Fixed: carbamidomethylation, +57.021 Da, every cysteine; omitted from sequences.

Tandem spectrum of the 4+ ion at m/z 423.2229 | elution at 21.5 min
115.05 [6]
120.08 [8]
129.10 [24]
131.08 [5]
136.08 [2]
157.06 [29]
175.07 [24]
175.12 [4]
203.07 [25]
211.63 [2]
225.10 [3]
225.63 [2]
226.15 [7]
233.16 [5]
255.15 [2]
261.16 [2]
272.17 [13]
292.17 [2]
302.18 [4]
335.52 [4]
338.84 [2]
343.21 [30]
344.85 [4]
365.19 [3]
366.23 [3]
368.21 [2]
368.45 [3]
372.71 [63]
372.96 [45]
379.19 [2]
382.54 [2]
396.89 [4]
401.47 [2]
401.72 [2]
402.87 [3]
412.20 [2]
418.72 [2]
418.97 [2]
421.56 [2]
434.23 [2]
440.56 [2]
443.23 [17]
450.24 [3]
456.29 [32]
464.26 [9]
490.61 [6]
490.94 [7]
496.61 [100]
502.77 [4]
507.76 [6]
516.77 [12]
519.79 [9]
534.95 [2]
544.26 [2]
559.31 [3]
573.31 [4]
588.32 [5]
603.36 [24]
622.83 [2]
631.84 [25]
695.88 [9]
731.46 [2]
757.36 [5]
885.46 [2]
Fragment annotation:
mz,ion
175.12,y1
272.17,y2
343.21,y3
456.29,y4
603.36,y5
302.18,y5^2+
731.46,y6
366.23,y6^2+
519.79,y9^2+
588.32,y10^2+
631.84,y11^2+
421.56,y11^3+
695.88,y12^2+
464.26,y12^3+
496.61,y13^3+
372.71,y13^4+
534.95,y14^3+
401.47,y14^4+
203.07,b2
544.26,b10^2+
412.20,b11^3+
255.15,y2-NH3
622.83,y11-H2O^2+
175.07,a2
418.72,p-H2O^4+
418.97,p-NH3^4+
225.10,int SH
226.15,int PK
233.16,int FL-CO
261.16,int FL
292.17,int YK
450.24,int PKSH
120.08,immonium F
136.08,immonium Y
372.96,y13^4+ isotope
401.72,y14^4+ isotope
First choice: SDPKSHGSYKFLAPR (99%)
Modifications: none; Formula: C76H116N22O22; Calculated mass: 1688.8635 Da; Bonds covered: 12 of 14; Stretches of unproven order: G7-Y9

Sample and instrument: Sample details: run type: standard. Acquired with HCD fragmentation. No biological sample was used; the peptides were synthesised.